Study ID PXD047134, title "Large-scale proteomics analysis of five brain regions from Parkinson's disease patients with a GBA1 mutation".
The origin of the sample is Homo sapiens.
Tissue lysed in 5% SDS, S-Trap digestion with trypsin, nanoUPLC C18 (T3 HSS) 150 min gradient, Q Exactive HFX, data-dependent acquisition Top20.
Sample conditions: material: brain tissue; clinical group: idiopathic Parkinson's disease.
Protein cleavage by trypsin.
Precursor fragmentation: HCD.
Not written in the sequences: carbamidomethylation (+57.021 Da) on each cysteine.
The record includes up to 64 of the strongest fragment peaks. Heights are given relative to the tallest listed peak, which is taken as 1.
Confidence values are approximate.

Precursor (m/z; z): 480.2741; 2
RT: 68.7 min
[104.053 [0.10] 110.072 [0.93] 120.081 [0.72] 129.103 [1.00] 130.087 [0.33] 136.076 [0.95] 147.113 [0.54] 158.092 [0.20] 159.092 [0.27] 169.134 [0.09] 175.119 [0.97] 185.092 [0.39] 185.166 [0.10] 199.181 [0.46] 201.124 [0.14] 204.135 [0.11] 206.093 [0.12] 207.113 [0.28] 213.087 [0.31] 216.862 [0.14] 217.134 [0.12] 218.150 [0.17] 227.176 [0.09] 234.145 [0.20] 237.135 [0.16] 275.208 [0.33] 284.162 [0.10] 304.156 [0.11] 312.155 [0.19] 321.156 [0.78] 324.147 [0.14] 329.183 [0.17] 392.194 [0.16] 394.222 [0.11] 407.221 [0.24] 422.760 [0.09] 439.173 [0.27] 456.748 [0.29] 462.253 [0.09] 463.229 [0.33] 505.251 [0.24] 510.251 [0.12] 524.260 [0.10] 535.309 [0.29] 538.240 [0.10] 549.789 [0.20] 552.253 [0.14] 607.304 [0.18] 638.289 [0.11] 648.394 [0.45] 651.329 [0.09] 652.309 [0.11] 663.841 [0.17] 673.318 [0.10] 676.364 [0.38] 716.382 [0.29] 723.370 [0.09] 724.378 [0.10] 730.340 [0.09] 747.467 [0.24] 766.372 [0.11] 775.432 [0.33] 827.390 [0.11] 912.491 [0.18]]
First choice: DPVLSTISK, 99%
Formula: C42H74N10O15
Calculated mass: 958.5335 Da
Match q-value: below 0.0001
Protein's organism: Homo sapiens
Measured neutral mass: 958.534 Da
Residues whose order the peaks leave open: S5-I7
Interpreted peaks:
129.103 y1-H2O
147.113 y1
648.394 y6
185.092 a2
130.087 y1-NH3
213.087 b2
535.309 y5
747.467 y7
234.145 y2
312.155 b3
284.162 a3
422.760 y8 2+